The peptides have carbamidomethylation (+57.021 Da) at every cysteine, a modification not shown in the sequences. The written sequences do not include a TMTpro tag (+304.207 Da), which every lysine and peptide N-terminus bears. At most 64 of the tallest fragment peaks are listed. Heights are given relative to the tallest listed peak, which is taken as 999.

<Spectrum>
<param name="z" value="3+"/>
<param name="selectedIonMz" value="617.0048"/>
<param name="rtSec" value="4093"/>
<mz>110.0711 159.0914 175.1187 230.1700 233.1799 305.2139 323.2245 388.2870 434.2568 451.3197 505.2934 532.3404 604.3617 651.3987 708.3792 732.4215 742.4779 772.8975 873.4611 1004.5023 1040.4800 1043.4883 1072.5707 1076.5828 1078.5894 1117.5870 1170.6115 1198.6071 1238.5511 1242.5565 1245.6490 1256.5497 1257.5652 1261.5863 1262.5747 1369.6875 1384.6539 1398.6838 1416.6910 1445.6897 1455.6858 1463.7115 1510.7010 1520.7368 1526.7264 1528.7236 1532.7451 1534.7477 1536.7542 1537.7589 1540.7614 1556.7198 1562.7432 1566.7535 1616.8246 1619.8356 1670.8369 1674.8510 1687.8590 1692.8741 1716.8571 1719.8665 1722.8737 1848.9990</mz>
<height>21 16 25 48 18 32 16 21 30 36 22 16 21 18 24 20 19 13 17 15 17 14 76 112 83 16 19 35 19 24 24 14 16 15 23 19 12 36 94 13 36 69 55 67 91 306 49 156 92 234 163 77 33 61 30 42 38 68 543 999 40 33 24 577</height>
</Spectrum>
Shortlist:
1) EAVQLMAEAEK and a sodium ion in place of a proton (+21.982 Da), position not fixed by the fragments [40%]
2) something else [60%]
Measured neutral mass: 1847.993 Da
What each peak is: {"1848.9990": "p", "1398.6838": "b10", "451.3197": "y1", "1198.6071": "b8", "305.2139": "intact tag", "434.2568": "b1", "1245.6490": "y8", "708.3792": "y10^2+", "505.2934": "b2", "604.3617": "b3", "732.4215": "b4", "1170.6115": "a8", "651.3987": "y3", "873.4611": "y5", "1117.5870": "y7", "1004.5023": "y6"}

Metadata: The sample material stems from Rattus norvegicus. Sample details: material: hippocampus; time: young adult (8 weeks old at start); tmt mix: ethanol gavage and water gavage rats; fraction: 21. Proteolysis was carried out with trypsin. The measurements were made on Q Exactive HF.